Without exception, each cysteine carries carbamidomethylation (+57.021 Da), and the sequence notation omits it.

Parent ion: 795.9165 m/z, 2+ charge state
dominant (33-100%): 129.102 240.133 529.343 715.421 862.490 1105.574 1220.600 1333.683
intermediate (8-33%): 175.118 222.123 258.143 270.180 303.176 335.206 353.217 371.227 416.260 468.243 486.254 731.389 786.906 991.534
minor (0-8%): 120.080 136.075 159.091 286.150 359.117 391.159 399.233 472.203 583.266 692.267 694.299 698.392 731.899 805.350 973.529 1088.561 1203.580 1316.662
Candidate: EKLDNEFWLLQR
Probability: 99%
Modified residues: none; Formula: C73H111N19O21; Precursor mass error: -1.1 ppm; Explained intensity: 85%; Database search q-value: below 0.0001; Source protein: Transmembrane protein 143 (MEDL_32206, A0A8S3SL11); Protein positions: 150-161; Species: Mytilus edulis; Precursor neutral mass: 1589.818 Da; Stretches of unproven order: none
Ions assigned:
y10: 1333.683
y9: 1220.600
y6: 862.490
y8: 1105.574
b2-H2O: 240.133
y5: 715.421
y4: 529.343
y7: 991.534
y3: 416.260
b3: 371.227
y1: 175.118
y2: 303.176
b4-H2O: 468.243
b3-H2O: 353.217
y11^2: 731.389
b2: 258.143
precursor-H2O^2: 786.906
b4: 486.254
y2-NH3: 286.150
y9-NH3: 1203.580
y7-H2O: 973.529
y10-NH3: 1316.662
imm F: 120.080
internal DNE: 359.117
imm W: 159.091
y3-NH3: 399.233
internal NEF: 391.159
b5-NH3: 583.266
internal LDNE: 472.203
y5-NH3: 698.392

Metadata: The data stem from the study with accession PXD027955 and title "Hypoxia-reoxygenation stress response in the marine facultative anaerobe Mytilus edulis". Species sampled: Mytilus edulis. Conditions of this sample: material: digestive gland mitochondria; extract: phosphoprotein enrichment; treatment: hypoxia-reoxygenation (10 min anoxia, 15 min reoxygenation). The proteins had been digested by trypsin. MS used: Q Exactive.